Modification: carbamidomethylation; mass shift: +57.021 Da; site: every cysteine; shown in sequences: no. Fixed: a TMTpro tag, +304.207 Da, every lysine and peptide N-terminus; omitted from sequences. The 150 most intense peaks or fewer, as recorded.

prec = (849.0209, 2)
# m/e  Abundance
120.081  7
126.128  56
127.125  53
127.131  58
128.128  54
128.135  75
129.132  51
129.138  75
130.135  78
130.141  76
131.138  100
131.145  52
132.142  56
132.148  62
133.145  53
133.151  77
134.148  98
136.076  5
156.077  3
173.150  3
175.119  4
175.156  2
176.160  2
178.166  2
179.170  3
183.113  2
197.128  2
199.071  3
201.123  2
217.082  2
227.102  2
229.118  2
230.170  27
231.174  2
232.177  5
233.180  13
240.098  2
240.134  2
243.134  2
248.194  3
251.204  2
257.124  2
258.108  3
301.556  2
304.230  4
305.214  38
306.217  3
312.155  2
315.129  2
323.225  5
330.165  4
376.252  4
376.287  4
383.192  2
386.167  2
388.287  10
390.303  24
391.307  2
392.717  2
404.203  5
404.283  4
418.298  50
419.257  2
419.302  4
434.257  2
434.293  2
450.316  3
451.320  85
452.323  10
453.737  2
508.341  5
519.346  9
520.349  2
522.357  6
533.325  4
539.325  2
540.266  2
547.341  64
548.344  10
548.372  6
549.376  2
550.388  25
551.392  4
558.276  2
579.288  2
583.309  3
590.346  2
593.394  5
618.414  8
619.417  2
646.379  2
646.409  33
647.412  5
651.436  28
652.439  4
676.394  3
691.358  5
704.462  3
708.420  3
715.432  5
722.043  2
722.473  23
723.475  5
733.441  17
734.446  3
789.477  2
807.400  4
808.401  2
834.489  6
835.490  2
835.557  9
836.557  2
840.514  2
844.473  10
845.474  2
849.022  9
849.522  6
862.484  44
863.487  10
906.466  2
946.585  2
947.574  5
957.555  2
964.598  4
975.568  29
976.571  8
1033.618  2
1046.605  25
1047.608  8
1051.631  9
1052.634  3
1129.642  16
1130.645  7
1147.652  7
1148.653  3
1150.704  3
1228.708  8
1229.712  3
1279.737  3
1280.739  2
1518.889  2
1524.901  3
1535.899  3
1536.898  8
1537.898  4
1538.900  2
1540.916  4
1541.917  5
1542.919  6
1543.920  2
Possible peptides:
- LEVSELATVK, 99%
Mods: only the fixed ones; Elemental formula: C64[13C]14H135N13[15N]4O23; Share of listed intensity explained: 88%; Residues whose order the peaks leave open: none
Peak assignments:
tag reporter	126.128
tag reporter	127.125
tag reporter	127.131
tag reporter	128.128
tag reporter	128.135
tag reporter	129.132
tag reporter	129.138
tag reporter	130.135
tag reporter	130.141
tag reporter	131.138
tag reporter	131.145
tag reporter	132.142
tag reporter	132.148
tag reporter	133.145
tag reporter	133.151
tag reporter	134.148
int. TV-H2O	183.113
int. SE-H2O	199.071
int. TV	201.123
int. SE	217.082
int. EV	229.118
int. EL	243.134
intact tag	305.214
intact tag+i	306.217
int. SEL-H2O	312.155
int. SEL	330.165
a1	390.303
a1+i	391.307
b1	418.298
b1+i	419.302
y1-NH3	434.293
y1	451.320
y1+i	452.323
a2	519.346
a2+i	520.349
b2	547.341
b2+i	548.344
y2	550.388
y2+i	551.392
a3	618.414
a3+i	619.417
b3	646.409
b3+i	647.412
y3	651.436
y3+i	652.439
y4-H2O	704.462
b4-H2O	715.432
y4	722.473
y4+i	723.475
b4	733.441
b4+i	734.446
a5	834.489
a5+i	835.490
y5	835.557
y5+i	836.557
p-NH3²⁺	840.514
b5-H2O	844.473
b5-H2O+i	845.474
p²⁺	849.022
p²⁺+i	849.522
b5	862.484
b5+i	863.487
y6-H2O	946.585
y6-NH3	947.574
b6-H2O	957.555
y6	964.598
b6	975.568
b6+i	976.571
y7-H2O	1033.618
b7	1046.605
b7+i	1047.608
y7	1051.631
y7+i	1052.634
b8-H2O	1129.642
b8-H2O+i	1130.645
b8	1147.652
b8+i	1148.653
y8	1150.704
b9-H2O	1228.708
b9-H2O+i	1229.712
y9	1279.737
y9+i	1280.739

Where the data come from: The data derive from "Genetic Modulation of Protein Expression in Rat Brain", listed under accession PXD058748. organism=Rattus norvegicus. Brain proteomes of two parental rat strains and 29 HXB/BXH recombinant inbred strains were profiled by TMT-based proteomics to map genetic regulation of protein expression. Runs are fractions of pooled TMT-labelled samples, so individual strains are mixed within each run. Protease: trypsin. The instrument in this experiment was Orbitrap Fusion; ions were fragmented by HCD.